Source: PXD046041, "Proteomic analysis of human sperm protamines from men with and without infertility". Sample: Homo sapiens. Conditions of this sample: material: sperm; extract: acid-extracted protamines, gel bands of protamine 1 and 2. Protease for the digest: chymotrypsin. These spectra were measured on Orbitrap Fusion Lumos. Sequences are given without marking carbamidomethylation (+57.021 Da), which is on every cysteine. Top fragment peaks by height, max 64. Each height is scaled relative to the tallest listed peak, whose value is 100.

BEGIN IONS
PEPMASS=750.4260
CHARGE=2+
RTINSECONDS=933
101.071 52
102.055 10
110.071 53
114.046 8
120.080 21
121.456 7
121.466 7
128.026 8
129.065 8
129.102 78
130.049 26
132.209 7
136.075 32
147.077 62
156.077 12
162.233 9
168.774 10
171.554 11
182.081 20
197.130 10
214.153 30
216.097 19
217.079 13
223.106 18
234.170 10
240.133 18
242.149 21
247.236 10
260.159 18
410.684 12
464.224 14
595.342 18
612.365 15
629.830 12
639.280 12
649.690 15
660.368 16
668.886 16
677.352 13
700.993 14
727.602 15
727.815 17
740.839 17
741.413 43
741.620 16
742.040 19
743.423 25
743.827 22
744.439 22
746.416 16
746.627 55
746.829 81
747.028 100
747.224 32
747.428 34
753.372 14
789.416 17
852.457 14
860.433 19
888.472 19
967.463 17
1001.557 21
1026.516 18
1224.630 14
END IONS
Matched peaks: y1 147.077, y2 260.159, y6 660.368, y7 789.416, y8 888.472, y9 1001.557, b2 242.149, b5 612.365, y1-H2O 129.065, y1-NH3 130.049, b5-NH3 595.342, b12-NH3(2+) 668.886, a1 101.071, a2 214.153, precursor-H2O(2+) 741.413, Imm-E 102.055
Peptide matches:
* QIEKLVEGKSQIQ	99%
Elemental formula: C65H114N18O22; Monoisotopic mass: 1498.8355 Da; Precursor mass error: +1.3 ppm; Intensity explained: 27%; Bond coverage: 7 of 12; Protein match: Semenogelin-2 (SEMG2, Q02383); Cleavage: one end was not made by the enzyme; Order taken from the database: Q1-I2, E3-K4, G8-Q11